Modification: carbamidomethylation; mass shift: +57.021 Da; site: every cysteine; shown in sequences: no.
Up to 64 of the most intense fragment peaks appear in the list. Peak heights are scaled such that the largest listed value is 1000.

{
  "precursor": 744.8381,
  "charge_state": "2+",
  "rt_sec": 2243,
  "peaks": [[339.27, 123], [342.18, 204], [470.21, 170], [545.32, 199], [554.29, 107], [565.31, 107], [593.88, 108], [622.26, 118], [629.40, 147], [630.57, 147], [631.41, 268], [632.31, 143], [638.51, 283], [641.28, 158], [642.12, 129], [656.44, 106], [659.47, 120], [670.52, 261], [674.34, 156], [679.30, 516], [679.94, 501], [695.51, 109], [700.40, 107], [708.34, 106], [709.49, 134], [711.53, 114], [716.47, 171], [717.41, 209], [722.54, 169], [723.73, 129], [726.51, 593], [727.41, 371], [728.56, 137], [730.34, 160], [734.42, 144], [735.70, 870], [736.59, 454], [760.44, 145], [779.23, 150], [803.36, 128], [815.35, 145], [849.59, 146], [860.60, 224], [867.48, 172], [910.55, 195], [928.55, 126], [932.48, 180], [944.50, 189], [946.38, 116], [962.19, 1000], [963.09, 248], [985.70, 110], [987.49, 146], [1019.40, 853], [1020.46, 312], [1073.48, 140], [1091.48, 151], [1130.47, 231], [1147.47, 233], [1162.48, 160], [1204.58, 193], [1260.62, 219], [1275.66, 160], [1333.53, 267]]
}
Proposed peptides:
* MPLQSEEEFIEH [low]
* MPLQSEEEFLEH [low]
Fragment matches (top candidate):
  545.32 y(4)
  674.34 y(5) +E
  803.36 y(6) +E
  932.48 y(7) +E
  1019.40 y(8) +S
  1147.47 y(9) +Q
  1260.62 y(10) +L
  679.30 y(11)^2 +P
  342.18 b(3) +MPL
  470.21 b(4) +Q
  815.35 b(7) +SEE
  944.50 b(8) +E
  1091.48 b(9) +F
  1204.58 b(10) +I
  1333.53 b(11) +E
  1130.47 y(9)-NH3
  1073.48 b(9)-H2O
  735.70 p-H2O^2
  1020.46 y(8)+i

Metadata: Conditions of this sample: run type: standard; material: synthetic tryptic peptide pool. The peptide ions were fragmented by CID; the mass spectrometer was Orbitrap Fusion ETD. The fragment scans are low resolution (about ±0.5 m/z). The sample consists of synthetic peptides.